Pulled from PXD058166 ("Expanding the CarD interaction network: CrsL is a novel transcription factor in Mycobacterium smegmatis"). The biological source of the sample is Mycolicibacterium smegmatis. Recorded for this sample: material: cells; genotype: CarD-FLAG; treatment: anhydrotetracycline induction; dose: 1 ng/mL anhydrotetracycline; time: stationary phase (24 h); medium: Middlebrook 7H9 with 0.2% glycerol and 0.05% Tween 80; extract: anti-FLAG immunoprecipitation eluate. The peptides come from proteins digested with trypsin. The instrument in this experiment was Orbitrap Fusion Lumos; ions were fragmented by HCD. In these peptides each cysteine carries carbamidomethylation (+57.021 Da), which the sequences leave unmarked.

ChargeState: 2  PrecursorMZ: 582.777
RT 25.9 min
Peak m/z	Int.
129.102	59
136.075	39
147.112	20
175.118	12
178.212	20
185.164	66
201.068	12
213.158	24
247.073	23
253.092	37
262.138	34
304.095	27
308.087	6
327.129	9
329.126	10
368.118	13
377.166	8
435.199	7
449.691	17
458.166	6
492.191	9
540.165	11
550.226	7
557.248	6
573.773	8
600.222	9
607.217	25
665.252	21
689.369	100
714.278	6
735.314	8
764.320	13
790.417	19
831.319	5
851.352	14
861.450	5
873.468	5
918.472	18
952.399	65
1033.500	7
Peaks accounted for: y1 +R = 175.118 | y6 = 689.369 | y7 +T = 790.417 | y8 +A = 861.450 | y9 +G = 918.472 | y10 +D = 1033.500 | b2 +MD = 247.073 | b3 +G = 304.095 | b5-H2O = 458.166 | p-H2O++ = 573.773
Sequence: MDGATPAQAFR
Match confidence: confident, 99%
Could also be: -
Molecular formula: C49H77N15O16S; Explained intensity: 28%; Backbone bonds with an ion: 6 of 10; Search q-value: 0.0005; Protein: Sugar-transport integral membrane protein ABC transporter SugB (sugB, I7GDG1); Residues: 174-184; Organism: Mycolicibacterium smegmatis; Precursor neutral mass: 1163.539 Da